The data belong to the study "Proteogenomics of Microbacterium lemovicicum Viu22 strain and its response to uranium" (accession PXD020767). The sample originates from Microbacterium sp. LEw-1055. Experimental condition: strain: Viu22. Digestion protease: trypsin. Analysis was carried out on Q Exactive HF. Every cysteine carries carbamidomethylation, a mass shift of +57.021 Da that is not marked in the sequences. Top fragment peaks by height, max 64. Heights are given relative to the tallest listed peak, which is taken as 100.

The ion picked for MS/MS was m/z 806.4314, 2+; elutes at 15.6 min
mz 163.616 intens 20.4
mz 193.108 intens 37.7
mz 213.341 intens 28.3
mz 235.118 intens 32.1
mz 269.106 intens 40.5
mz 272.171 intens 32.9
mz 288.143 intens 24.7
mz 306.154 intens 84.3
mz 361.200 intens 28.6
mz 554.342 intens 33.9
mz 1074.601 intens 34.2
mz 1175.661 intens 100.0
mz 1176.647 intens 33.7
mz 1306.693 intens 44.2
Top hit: APHMTGGGIVHGPKPR 90%
Modified residues: none
Formula: C70H114N24O18S
Theoretical neutral mass: 1610.8464 Da
Precursor error: +1.2 ppm
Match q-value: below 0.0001
Measured neutral mass: 1610.848 Da
Annotated peaks:
- 272.171: y2 +PR
- 554.342: y5 +GPK
- 1074.601: y11
- 1175.661: y12 +T
- 1306.693: y13 +M
- 306.154: b3 +APH
- 288.143: b3-18
- 235.118: int(PH)
- 269.106: int(HM)